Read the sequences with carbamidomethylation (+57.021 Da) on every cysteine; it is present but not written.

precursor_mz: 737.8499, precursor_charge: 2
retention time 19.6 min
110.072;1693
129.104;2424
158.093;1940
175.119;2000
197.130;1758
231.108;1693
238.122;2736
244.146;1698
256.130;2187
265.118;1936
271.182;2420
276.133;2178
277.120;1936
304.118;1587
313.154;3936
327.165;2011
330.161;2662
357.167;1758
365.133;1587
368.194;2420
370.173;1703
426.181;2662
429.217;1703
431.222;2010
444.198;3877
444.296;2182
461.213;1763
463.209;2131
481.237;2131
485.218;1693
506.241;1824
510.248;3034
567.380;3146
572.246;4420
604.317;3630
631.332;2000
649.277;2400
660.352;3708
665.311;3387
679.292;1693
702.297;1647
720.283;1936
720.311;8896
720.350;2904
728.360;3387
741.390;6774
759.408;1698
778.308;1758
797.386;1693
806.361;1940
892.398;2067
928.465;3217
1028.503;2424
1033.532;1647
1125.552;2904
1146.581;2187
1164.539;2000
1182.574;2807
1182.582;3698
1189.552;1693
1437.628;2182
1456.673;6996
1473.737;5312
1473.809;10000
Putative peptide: EYGPTWHCIVGR (confidence 0.99)
Modifications: only the fixed ones
Formula: C66H95N19O18S
Precursor mass error: +2.0 ppm
Explained intensity: 18%
Bonds covered: 7 of 11
Source protein: Dynein light chain (TASK_LOCUS7962, A0A0R3WBE7)
Location: 53-64
Observed mass: 1473.685 Da
Order taken from the database: E1-Y2, T5-W6, I9-G11
Peak annotations: 110.072 -> Imm-H; 158.093 -> y1-NH3; 175.119 -> y1; 265.118 -> a2; 444.296 -> y4; 506.241 -> y8-NH3++; 604.317 -> y5; 741.390 -> y6; 1028.503 -> y8; 1125.552 -> y9; 1182.582 -> y10

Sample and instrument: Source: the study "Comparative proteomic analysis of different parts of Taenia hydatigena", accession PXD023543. The material is from Taenia hydatigena. Proteolytic enzyme: trypsin. Data were collected on TripleTOF 5600.